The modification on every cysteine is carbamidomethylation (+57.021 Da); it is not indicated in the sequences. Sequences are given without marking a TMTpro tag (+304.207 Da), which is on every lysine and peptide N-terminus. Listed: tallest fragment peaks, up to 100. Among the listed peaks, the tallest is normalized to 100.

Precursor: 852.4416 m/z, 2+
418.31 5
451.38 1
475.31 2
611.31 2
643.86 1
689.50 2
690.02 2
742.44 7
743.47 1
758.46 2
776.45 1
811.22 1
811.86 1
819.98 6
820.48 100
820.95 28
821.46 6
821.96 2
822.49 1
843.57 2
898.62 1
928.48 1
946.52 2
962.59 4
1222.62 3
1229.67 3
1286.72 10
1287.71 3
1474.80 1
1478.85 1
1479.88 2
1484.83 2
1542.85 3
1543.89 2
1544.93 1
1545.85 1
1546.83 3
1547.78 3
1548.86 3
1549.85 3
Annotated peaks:
y1 +K 451.38
y3 +MC 742.44
y8 1229.67
y9 +G 1286.72
b1 +L 418.31
b2 +G 475.31
b5 +PGM(ox) 776.45
b7 +AD 962.59
b5-H2O 758.46
y3 13C 743.47
y9 13C 1287.71
Peptide: LGPGM(ox)ADMCK
ID confidence: highly likely
Modified residues: oxidation on M5; Elemental formula: C59[13C]14H124N14[15N]4O21S3; Theoretical neutral mass: 1702.8702 Da; Precursor mass error: -0.9 ppm; Precursor neutral mass: 1702.869 Da

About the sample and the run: The sample was sourced from Macaca mulatta. The sample: run type: fraction series; material: seminal fluid; mixed conditions: pre-THC, moderate THC, heavy THC and post-discontinuation samples plus pooled reference. The digesting enzyme was trypsin. Spectra from Orbitrap Fusion. Fragment masses are of low resolution, good to about 0.5 m/z.